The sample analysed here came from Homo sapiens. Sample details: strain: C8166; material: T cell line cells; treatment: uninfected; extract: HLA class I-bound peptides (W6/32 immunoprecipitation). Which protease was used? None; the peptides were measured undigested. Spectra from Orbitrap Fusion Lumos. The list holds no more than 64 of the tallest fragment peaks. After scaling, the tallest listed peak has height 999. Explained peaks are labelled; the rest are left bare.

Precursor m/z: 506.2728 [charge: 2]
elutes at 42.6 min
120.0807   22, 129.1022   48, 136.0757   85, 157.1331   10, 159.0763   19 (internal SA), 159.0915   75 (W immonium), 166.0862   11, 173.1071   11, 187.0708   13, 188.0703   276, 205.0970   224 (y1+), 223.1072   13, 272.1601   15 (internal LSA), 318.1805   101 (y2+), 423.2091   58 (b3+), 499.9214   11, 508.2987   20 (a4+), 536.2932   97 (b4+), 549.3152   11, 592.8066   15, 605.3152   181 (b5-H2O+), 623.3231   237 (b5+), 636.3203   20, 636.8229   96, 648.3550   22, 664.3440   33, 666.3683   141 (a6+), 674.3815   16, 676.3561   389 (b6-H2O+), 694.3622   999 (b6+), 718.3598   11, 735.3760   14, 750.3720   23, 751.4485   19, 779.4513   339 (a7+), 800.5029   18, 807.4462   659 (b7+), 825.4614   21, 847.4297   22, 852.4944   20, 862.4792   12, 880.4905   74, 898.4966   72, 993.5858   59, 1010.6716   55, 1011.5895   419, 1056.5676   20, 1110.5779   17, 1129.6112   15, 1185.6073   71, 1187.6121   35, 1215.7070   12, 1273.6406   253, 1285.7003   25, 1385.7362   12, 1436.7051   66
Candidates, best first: {"REHLSALW": "99%"}
Molecular formula: C46H70N14O12
Share of listed intensity explained: 63%
Backbone bonds with an ion: 5 of 7
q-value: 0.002
Source protein: DNA-directed RNA polymerase I subunit RPA1 (POLR1A, O95602)
Organism: Homo sapiens
Precursor neutral mass: 1010.531 Da